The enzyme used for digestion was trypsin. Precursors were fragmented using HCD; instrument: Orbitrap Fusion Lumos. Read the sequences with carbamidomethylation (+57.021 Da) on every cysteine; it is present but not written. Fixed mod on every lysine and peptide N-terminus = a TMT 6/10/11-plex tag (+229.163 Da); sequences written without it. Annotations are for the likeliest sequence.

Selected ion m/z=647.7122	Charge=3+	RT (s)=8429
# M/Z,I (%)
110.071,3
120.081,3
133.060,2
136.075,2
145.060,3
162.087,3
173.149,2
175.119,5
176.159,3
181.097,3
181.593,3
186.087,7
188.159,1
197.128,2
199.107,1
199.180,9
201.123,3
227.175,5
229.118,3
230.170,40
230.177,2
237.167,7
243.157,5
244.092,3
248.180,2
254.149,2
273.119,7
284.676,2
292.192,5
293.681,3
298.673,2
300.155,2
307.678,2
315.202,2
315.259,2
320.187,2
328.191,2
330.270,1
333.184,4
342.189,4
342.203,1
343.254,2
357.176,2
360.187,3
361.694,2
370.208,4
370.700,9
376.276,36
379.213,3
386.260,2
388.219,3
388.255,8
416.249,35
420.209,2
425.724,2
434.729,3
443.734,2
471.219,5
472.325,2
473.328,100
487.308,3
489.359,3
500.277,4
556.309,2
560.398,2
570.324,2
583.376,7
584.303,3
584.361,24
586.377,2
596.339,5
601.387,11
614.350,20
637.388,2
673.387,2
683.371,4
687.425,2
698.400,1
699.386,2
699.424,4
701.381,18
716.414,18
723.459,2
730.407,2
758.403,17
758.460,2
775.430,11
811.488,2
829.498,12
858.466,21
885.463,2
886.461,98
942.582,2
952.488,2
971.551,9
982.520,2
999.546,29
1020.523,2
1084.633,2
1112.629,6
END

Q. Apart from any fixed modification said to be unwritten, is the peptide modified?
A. No, none.

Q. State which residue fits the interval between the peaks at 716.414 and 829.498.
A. For a gap of 113.084, the match is leucine or isoleucine (L/I), with residue mass 113.084.

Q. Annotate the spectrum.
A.
473.328	y2
886.461	b6
230.170	tag ion
376.276	y1
416.249	b1
999.546	b7
584.361	y3-NH3
858.466	a6
614.350	b3
701.381	b4
716.414	y4
758.403	b5
829.498	y5
601.387	y3
971.551	a7
199.180	internal LL-CO
388.255	a1
186.087	internal GQ
583.376	y3-H2O
273.119	internal SGQ
237.167	y2 2+
1112.629	b8
596.339	b3-H2O
471.219	internal PTSGQ
227.175	internal LL
683.371	b4-H2O
201.123	internal LD-CO
229.118	internal LD
145.060	internal SG
244.092	internal DQ
584.303	internal PTSGQL
181.097	internal PT-H2O
673.387	a4
942.582	y6
699.386	y4-NH3
357.176	internal LDQ
982.520	b7-NH3
730.407	a5
811.488	y5-H2O
1084.633	a8
342.203	internal LLD
199.107	internal PT
698.400	y4-H2O

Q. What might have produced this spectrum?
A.
- WPTSGQLLLDQPK - 99%

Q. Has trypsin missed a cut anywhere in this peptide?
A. Zero.

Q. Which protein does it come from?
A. Alpha-L-fucosidase (A0A8D1V1E5), residues 397 to 409 (other genes whose proteins hold it: 10).

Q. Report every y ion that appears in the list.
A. y1, y2, y3, y4, y5 and y6.

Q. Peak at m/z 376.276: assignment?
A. The peak at m/z 376.276 comes from y1, that is, the last residue (K), charge 1+.